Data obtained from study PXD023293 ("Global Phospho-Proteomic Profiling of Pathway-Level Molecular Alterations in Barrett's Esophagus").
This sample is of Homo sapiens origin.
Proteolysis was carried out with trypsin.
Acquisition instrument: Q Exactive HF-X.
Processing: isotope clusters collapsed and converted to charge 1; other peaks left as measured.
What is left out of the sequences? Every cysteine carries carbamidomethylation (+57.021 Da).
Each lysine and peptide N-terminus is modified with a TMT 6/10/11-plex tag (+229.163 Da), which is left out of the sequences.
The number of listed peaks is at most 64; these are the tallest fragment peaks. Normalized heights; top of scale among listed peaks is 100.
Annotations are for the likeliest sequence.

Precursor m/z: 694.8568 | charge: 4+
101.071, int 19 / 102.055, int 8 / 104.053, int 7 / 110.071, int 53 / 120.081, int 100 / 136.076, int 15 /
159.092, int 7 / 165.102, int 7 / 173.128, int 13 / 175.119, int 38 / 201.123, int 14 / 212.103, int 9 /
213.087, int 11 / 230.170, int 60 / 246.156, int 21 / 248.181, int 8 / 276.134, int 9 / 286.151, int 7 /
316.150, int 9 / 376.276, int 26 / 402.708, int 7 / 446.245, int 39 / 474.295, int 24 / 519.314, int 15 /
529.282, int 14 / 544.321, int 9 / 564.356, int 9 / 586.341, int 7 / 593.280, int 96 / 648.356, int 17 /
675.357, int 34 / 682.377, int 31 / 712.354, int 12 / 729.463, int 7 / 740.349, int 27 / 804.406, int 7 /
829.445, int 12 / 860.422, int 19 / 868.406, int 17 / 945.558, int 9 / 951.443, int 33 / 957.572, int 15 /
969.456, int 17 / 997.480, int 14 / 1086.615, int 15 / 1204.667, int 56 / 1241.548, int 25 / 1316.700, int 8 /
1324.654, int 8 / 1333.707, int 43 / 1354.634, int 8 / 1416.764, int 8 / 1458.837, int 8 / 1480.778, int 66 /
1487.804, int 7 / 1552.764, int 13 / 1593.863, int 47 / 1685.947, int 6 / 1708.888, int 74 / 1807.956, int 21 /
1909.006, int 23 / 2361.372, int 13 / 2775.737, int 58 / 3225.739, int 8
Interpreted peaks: 101.071 is immonium Q, 102.055 is immonium E, 104.053 is immonium M, 120.081 is immonium F, 173.128 is internal TV-CO, 175.119 is y1, 201.123 is internal TV, 230.170 is whole tag, 276.134 is internal FQ, 286.151 is y2-NH3, 316.150 is internal TVD, 446.245 is b2, 529.282 is b3-CH4SO, 544.321 is y5, 593.280 is b3, 675.357 is y6, 712.354 is a4, 740.349 is b4, 804.406 is b5-CH4SO, 868.406 is b5, 951.443 is b6-H2O, 969.456 is b6, 1204.667 is y9, 1333.707 is y10, 1480.778 is y11, 1593.863 is y12, 1708.888 is y13, 1807.956 is y14, 1909.006 is y15
Putative peptide: TDM(ox)FQTVDLFEGKDMAAVQR
Estimated confidence: 0.99
Mods: oxidation on M3 | Calculated monoisotopic mass: 2775.3977 Da | Precursor error: +0.1 ppm | Backbone bonds with an ion: 13 of 19 | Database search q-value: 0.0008 | Protein match: Transgelin (TAGLN, Q01995) | Position in protein: 109-128 | Taxon: Homo sapiens | Neutral mass: 2775.398 Da | Residues the ladder does not order: T1-D2, G12-D14, A16-Q19